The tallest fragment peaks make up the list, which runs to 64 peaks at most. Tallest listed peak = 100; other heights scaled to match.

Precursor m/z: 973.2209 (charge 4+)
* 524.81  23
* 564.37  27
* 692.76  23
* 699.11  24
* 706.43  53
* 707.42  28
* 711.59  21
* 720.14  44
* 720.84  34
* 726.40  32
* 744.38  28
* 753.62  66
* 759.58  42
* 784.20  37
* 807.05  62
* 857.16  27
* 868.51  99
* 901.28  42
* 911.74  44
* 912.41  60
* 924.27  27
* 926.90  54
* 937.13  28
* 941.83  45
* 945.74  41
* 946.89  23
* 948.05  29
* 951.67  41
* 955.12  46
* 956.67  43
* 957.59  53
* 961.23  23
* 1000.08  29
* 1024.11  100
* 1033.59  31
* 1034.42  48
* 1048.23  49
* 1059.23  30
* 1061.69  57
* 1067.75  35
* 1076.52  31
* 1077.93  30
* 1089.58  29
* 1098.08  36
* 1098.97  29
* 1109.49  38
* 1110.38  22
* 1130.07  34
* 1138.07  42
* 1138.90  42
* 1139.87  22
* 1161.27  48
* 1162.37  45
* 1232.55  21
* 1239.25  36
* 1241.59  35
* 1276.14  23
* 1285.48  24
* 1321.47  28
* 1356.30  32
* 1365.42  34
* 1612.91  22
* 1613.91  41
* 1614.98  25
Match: [TMT6plex]-EVVTDQFLC[Carbamidomethyl]SGTQEDESPC[Carbamidomethyl]K[TMT6plex]GESGGAVFLER - 0.90
Chemical formula: C159[13C]8H263N41[15N]2O59S2
Intensity explained: 23%
Bonds covered: 8 of 30
From protein: Complement C2 (C2, P06681)
Measured neutral mass: 3888.854 Da
Residues whose order the peaks leave open: E1-Q6, G11-E16, P18-A26, V27-R31
Peak identities:
* 524.81  23 [b7++]
* 564.37  27 [unassigned]
* 692.76  23 [unassigned]
* 699.11  24 [unassigned]
* 706.43  53 [unassigned]
* 707.42  28 [unassigned]
* 711.59  21 [unassigned]
* 720.14  44 [unassigned]
* 720.84  34 [unassigned]
* 726.40  32 [unassigned]
* 744.38  28 [unassigned]
* 753.62  66 [unassigned]
* 759.58  42 [unassigned]
* 784.20  37 [unassigned]
* 807.05  62 [unassigned]
* 857.16  27 [y22+++]
* 868.51  99 [unassigned]
* 901.28  42 [b6]
* 911.74  44 [y15++]
* 912.41  60 [unassigned]
* 924.27  27 [unassigned]
* 926.90  54 [unassigned]
* 937.13  28 [unassigned]
* 941.83  45 [unassigned]
* 945.74  41 [unassigned]
* 946.89  23 [unassigned]
* 948.05  29 [y24+++]
* 951.67  41 [unassigned]
* 955.12  46 [unassigned]
* 956.67  43 [unassigned]
* 957.59  53 [unassigned]
* 961.23  23 [unassigned]
* 1000.08  29 [unassigned]
* 1024.11  100 [unassigned]
* 1033.59  31 [unassigned]
* 1034.42  48 [b16++]
* 1048.23  49 [b7]
* 1059.23  30 [unassigned]
* 1061.69  57 [unassigned]
* 1067.75  35 [unassigned]
* 1076.52  31 [unassigned]
* 1077.93  30 [b17++]
* 1089.58  29 [unassigned]
* 1098.08  36 [unassigned]
* 1098.97  29 [unassigned]
* 1109.49  38 [unassigned]
* 1110.38  22 [unassigned]
* 1130.07  34 [unassigned]
* 1138.07  42 [unassigned]
* 1138.90  42 [unassigned]
* 1139.87  22 [unassigned]
* 1161.27  48 [b8]
* 1162.37  45 [unassigned]
* 1232.55  21 [y21-H2O++]
* 1239.25  36 [unassigned]
* 1241.59  35 [y21++]
* 1276.14  23 [y22-H2O++]
* 1285.48  24 [y22++]
* 1321.47  28 [b9]
* 1356.30  32 [unassigned]
* 1365.42  34 [y23++]
* 1612.91  22 [unassigned]
* 1613.91  41 [b26++]
* 1614.98  25 [unassigned]

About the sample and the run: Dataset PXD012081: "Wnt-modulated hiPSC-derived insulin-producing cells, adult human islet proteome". Species sampled: Homo sapiens. The digesting enzyme was trypsin. Fragmentation by CID; spectra measured on Orbitrap Fusion. MS2 resolution: low (0.5 m/z tolerance).